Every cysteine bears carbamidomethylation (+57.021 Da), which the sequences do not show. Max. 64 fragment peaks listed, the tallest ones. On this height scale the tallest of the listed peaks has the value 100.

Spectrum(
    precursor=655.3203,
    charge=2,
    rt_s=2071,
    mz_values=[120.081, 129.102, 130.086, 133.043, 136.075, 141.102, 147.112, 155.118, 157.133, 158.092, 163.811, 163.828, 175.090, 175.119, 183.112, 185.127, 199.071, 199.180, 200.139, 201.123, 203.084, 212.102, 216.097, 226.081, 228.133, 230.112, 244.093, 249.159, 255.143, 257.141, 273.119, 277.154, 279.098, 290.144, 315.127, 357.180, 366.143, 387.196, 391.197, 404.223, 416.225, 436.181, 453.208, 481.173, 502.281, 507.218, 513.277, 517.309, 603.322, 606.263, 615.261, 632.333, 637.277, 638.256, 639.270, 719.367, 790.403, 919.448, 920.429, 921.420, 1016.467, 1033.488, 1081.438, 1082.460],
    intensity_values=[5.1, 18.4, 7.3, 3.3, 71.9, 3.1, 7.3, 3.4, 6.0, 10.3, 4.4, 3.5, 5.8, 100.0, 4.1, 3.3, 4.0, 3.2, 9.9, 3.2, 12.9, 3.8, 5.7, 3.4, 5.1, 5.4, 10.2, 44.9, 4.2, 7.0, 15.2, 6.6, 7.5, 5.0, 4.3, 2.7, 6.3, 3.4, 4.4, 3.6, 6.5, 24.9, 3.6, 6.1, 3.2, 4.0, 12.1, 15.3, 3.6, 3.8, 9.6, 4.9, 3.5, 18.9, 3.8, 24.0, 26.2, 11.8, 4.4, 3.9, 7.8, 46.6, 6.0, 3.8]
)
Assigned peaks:
  175.119 y1 +R
  404.223 y3 +TQ
  517.309 y4 +L
  632.333 y5 +D
  719.367 y6 +S
  790.403 y7 +A
  919.448 y8 +E
  1033.488 y9 +N
  277.154 b2 +YI
  391.197 b3 +N
  158.092 y1-NH3
  387.196 y3-NH3
  1016.467 y9-NH3
  249.159 a2
  200.139 internal IN-CO
  212.102 internal TQ-H2O
  216.097 internal NE-CO
  226.081 internal NE-H2O
  228.133 internal IN
  230.112 internal TQ
  244.093 internal NE
  315.127 internal NEA
  136.075 imm. Y
Putative peptide: YINEASDLTQR
Confidence in the match: firm, 99%
Chemical formula: C55H88N16O21 | Mass error: -3.8 ppm | Matched intensity: 62% | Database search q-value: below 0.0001 | Protein: Cilia- and flagella-associated protein 58 (Cfap58, B2RW38) | Position in protein: 445-455 | Protein's organism: Mus musculus | Precursor neutral mass: 1308.626 Da | Residues whose order the peaks leave open: Y1-I2, T9-Q10

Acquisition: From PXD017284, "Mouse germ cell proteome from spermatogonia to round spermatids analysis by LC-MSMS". The sample material stems from Mus musculus. The sample: material: male germ cells; time: round spermatids; fraction: fraction 1. Cleavage enzyme: trypsin. Which instrument and fragmentation? Q Exactive HF and HCD.